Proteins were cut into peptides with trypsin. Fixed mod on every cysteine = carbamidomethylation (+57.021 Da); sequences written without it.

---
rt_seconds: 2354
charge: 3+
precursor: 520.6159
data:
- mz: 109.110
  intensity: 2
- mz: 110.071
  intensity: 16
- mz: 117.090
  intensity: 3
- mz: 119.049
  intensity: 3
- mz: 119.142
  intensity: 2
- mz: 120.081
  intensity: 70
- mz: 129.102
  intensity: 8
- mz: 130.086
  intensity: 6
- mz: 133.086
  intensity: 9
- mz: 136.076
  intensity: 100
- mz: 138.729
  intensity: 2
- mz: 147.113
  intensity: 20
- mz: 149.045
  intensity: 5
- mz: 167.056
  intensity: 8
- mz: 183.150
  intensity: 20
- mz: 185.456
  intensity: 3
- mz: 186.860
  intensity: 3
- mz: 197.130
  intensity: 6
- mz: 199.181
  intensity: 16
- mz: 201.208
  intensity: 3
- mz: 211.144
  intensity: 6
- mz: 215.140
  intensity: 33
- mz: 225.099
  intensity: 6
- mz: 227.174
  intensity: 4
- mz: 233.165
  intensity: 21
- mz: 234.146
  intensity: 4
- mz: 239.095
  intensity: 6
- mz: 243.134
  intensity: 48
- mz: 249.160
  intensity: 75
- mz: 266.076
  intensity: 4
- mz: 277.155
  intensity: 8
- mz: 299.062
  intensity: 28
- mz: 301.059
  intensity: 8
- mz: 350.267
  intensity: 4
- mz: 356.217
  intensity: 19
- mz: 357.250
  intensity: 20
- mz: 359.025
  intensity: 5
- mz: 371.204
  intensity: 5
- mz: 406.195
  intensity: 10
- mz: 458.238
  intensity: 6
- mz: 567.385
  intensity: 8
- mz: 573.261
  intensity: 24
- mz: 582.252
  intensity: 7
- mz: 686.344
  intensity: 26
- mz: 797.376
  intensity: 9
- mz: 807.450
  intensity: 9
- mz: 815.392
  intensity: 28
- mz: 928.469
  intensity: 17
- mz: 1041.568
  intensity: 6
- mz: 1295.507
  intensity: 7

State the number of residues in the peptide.
Residues: 13.

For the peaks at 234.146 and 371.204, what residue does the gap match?
A difference of 137.058 is observed; it matches histidine (H), residue mass 137.059.

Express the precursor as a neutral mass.
Taking the proton mass 1.00728 off the m/z and then multiplying by 3 gives 1558.826 Da.

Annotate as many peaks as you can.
[(147.113, "y1"), (234.146, "y2"), (371.204, "y3"), (458.238, "y4"), (573.261, "y5"), (686.344, "y6"), (815.392, "y7"), (928.469, "y8"), (1041.568, "y9"), (277.155, "b2"), (406.195, "b3"), (129.102, "y1-18"), (130.086, "y1-17"), (797.376, "y7-18"), (249.160, "a2"), (199.181, "internal LL-28"), (215.140, "internal IE-28"), (225.099, "internal SH"), (227.174, "internal LL"), (243.134, "internal IE"), (356.217, "internal IEL"), (110.071, "immonium H"), (136.076, "immonium Y")]

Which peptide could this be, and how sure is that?
YIELLLELDSHSK
P(correct): 99%

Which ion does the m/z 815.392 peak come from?
m/z 815.392: y7, the last 7 residues (ELDSHSK), charge 1+.

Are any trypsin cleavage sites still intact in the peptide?
Missed sites: 0.

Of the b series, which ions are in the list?
b2 and b3.